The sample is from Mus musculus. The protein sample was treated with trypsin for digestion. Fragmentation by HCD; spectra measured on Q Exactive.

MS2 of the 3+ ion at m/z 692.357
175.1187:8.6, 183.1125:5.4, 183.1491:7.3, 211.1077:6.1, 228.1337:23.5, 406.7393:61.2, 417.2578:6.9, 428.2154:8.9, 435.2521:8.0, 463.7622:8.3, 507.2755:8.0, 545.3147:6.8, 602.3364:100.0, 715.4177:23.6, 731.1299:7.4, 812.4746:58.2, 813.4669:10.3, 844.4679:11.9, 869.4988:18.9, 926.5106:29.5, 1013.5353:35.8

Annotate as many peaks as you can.
* 175.1187 = y1
* 417.2578 = y2
* 545.3147 = y3
* 602.3364 = y4
* 715.4177 = y5
* 812.4746 = y6
* 406.7393 = y6++
* 869.4988 = y7
* 435.2521 = y7++
* 926.5106 = y8
* 463.7622 = y8++
* 1013.5353 = y9
* 507.2755 = y9++
* 228.1337 = b2
* 428.2154 = b4
* 211.1077 = b2-NH3

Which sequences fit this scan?
LNEAKEEFTSGGPLGQK[GG]R
Match confidence: 99%

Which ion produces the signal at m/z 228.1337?
m/z 228.1337 is labelled b2, which refers to the first 2 residues (LN), charge 1+.

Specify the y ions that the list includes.
y1, y2, y3, y4, y5, y6, y7, y8 and y9.

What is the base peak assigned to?
You are looking at y4 at m/z 602.3364, which corresponds to the last 4 residues (GQKR), charge 1+.